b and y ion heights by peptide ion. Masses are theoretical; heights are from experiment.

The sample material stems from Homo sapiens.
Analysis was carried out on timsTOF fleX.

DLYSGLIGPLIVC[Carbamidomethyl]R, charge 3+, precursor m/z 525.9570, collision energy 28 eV
Masse 335.150, Int. 337 = y_2
Masse 379.223, Int. 306 = y_6^2
Masse 407.734, Int. 431 = y_7^2
Masse 434.218, Int. 235 = y_3
Masse 464.276, Int. 349 = y_8^2
Masse 536.235, Int. 267 = b_5
Masse 547.302, Int. 514 = y_4
Masse 649.319, Int. 259 = b_6
Masse 660.386, Int. 365 = y_5
Masse 757.439, Int. 1000 = y_6
Masse 762.403, Int. 235 = b_7
Masse 814.460, Int. 635 = y_7
Masse 819.425, Int. 90 = b_8
Masse 927.544, Int. 463 = y_8
Masse 1040.629, Int. 278 = y_9
Masse 1184.682, Int. 180 = y_11

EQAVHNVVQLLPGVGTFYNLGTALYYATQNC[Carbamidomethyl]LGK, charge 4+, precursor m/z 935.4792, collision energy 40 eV
Masse 439.230, Int. 225 = b_8^2
Masse 446.221, Int. 266 = y_8^2
Masse 477.249, Int. 438 = y_4
Masse 503.259, Int. 598 = b_9^2
Masse 527.753, Int. 242 = y_9^2
Masse 559.801, Int. 1000 = b_10^2
Masse 591.292, Int. 410 = y_5
Masse 609.285, Int. 701 = y_10^2
Masse 616.343, Int. 537 = b_11^2
Masse 701.345, Int. 406 = y_12^2
Masse 719.350, Int. 238 = y_6
Masse 742.915, Int. 385 = b_14^2
Masse 778.384, Int. 336 = b_7
Masse 780.380, Int. 258 = y_14^2
Masse 820.398, Int. 266 = y_7
Masse 877.453, Int. 262 = b_8
Masse 891.435, Int. 201 = y_8
Masse 895.483, Int. 537 = b_17^2
Masse 975.475, Int. 279 = y_17^2
Masse 1005.511, Int. 225 = b_9
Masse 1054.499, Int. 344 = y_9
Masse 1118.595, Int. 377 = b_10
Masse 1119.089, Int. 221 = b_21^2
Masse 1128.044, Int. 594 = y_20^2
Masse 1177.578, Int. 246 = y_21^2
Masse 1205.132, Int. 188 = b_23^2
Masse 1217.562, Int. 139 = y_10
Masse 1231.679, Int. 430 = b_11
Masse 1254.615, Int. 652 = y_23^2
Masse 1328.732, Int. 250 = b_12
Masse 1330.646, Int. 57 = y_11
Masse 1401.683, Int. 209 = y_12

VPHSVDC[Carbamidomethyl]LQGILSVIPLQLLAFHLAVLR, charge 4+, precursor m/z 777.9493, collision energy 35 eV
Masse 288.203, Int. 317 = y_2
Masse 334.187, Int. 292 = b_3
Masse 387.271, Int. 693 = y_3
Masse 398.176, Int. 847 = b_7^2
Masse 454.718, Int. 411 = b_8^2
Masse 458.309, Int. 262 = y_4
Masse 518.748, Int. 723 = b_9^2
Masse 547.258, Int. 460 = b_10^2
Masse 571.393, Int. 203 = y_5
Masse 603.800, Int. 426 = b_11^2
Masse 635.315, Int. 500 = b_6
Masse 640.896, Int. 352 = y_11^2
Masse 660.342, Int. 574 = b_12^2
Masse 697.438, Int. 530 = y_12^2
Masse 703.858, Int. 54 = b_13^2
Masse 708.452, Int. 104 = y_6
Masse 745.964, Int. 1000 = y_13^2
Masse 753.393, Int. 193 = b_14^2
Masse 795.345, Int. 302 = b_7
Masse 802.506, Int. 856 = y_14^2
Masse 852.040, Int. 688 = y_15^2
Masse 855.520, Int. 346 = y_7
Masse 895.556, Int. 945 = y_16^2
Masse 908.429, Int. 84 = b_8
Masse 926.557, Int. 257 = y_8
Masse 952.098, Int. 688 = y_17^2
Masse 979.032, Int. 361 = b_18^2
Masse 1008.640, Int. 352 = y_18^2
Masse 1036.488, Int. 450 = b_9
Masse 1037.151, Int. 391 = y_19^2
Masse 1039.641, Int. 292 = y_9
Masse 1093.510, Int. 560 = b_10
Masse 1206.594, Int. 297 = b_11
Masse 1280.784, Int. 223 = y_11
Masse 1319.678, Int. 233 = b_12

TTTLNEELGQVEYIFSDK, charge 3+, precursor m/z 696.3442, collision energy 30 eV
Masse 349.172, Int. 490 = y_3
Masse 496.240, Int. 790 = y_4
Masse 593.293, Int. 780 = y_10^2
Masse 609.324, Int. 410 = y_5
Masse 660.320, Int. 1000 = b_6
Masse 714.356, Int. 400 = y_12^2
Masse 772.388, Int. 490 = y_6
Masse 789.362, Int. 220 = b_7
Masse 901.430, Int. 580 = y_7
Masse 902.447, Int. 120 = b_8
Masse 1087.527, Int. 790 = b_10

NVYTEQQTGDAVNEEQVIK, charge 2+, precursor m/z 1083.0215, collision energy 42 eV
Masse 359.265, Int. 807 = y_3
Masse 478.230, Int. 925 = b_4
Masse 607.272, Int. 634 = b_5
Masse 616.366, Int. 817 = y_5
Masse 735.331, Int. 699 = b_6
Masse 859.452, Int. 968 = y_7
Masse 863.389, Int. 108 = b_7
Masse 1029.557, Int. 1000 = y_9
Masse 1201.606, Int. 462 = y_11
Masse 1302.654, Int. 850 = y_12
Masse 1678.719, Int. 247 = b_15

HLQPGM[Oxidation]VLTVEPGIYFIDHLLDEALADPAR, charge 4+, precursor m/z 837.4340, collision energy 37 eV
Masse 340.663, Int. 912 = b_6^2
Masse 343.209, Int. 546 = y_3
Masse 379.209, Int. 410 = b_3
Masse 390.197, Int. 488 = b_7^2
Masse 446.739, Int. 307 = b_8^2
Masse 458.236, Int. 488 = y_4
Masse 497.263, Int. 897 = b_9^2
Masse 529.273, Int. 190 = y_5
Masse 533.283, Int. 361 = b_5
Masse 546.797, Int. 234 = b_10^2
Masse 611.318, Int. 737 = b_11^2
Masse 642.357, Int. 351 = y_6
Masse 680.318, Int. 395 = b_6
Masse 713.394, Int. 54 = y_7
Masse 774.904, Int. 488 = y_14^2
Masse 779.387, Int. 800 = b_7
Masse 842.437, Int. 288 = y_8
Masse 848.439, Int. 654 = y_15^2
Masse 892.471, Int. 458 = b_8
Masse 899.963, Int. 502 = b_16^2
Masse 929.970, Int. 415 = y_16^2
Masse 956.505, Int. 483 = b_17^2
Masse 957.464, Int. 722 = y_9
Masse 986.512, Int. 390 = y_17^2
Masse 993.519, Int. 239 = b_9
Masse 1015.023, Int. 361 = y_18^2
Masse 1063.549, Int. 1000 = y_19^2
Masse 1070.548, Int. 249 = y_10
Masse 1092.587, Int. 195 = b_10
Masse 1128.071, Int. 458 = y_20^2
Masse 1177.605, Int. 581 = y_21^2
Masse 1183.632, Int. 380 = y_11
Masse 1195.632, Int. 463 = b_21^2
Masse 1221.630, Int. 307 = b_11
Masse 1228.129, Int. 307 = y_22^2
Masse 1334.205, Int. 176 = y_24^2
Masse 1435.718, Int. 288 = y_13